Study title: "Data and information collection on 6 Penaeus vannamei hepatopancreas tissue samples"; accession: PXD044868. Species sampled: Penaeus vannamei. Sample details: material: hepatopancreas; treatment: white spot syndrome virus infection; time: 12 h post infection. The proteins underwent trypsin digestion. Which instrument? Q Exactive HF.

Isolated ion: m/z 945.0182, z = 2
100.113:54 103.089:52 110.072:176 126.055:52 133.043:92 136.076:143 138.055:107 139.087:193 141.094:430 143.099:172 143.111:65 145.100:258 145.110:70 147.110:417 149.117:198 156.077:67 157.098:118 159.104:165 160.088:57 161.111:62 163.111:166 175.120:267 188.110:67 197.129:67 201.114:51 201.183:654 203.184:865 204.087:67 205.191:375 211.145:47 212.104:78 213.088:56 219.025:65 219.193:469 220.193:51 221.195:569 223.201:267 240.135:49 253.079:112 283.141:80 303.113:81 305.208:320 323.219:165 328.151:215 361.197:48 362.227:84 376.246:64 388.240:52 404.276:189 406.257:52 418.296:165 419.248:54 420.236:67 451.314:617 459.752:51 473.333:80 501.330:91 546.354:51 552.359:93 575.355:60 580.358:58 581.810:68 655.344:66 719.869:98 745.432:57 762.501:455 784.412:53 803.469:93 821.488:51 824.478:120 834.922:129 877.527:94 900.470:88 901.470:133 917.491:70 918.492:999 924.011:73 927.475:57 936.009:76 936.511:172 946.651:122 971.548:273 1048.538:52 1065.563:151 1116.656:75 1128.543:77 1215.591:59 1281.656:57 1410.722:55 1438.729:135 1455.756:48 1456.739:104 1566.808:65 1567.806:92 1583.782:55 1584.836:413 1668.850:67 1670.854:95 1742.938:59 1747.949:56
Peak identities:
451.314	y1 +K[iTRAQ8plex]
580.358	y2 +E
824.478	y4 +PF
971.548	y5 +F
419.248	b1 +[iTRAQ8plex]-N
575.355	b2 +R
803.469	b4 +VE
918.492	b5 +D
459.752	b5++
1065.563	b6 +F
581.810	b7++ +P
655.344	b8++ +F
1438.729	b9 +E
719.869	b9++
900.470	b5-H2O
901.470	b5-NH3
1048.538	b6-NH3
1410.722	a9
936.009	parent-H2O++
936.511	parent-NH3++
Likeliest peptide: [iTRAQ8plex]-NRVEDFPFEK[iTRAQ8plex]
Match probability: 99%
Could also be: none in contention
Molecular formula: C72[13C]14H133N21[15N]2O24
Error: -4.5 ppm
Intensity explained: 23%
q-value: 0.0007
Organism: Penaeus vannamei
Measured neutral mass: 1888.022 Da
Order not fixed by the main ion series: V3-E4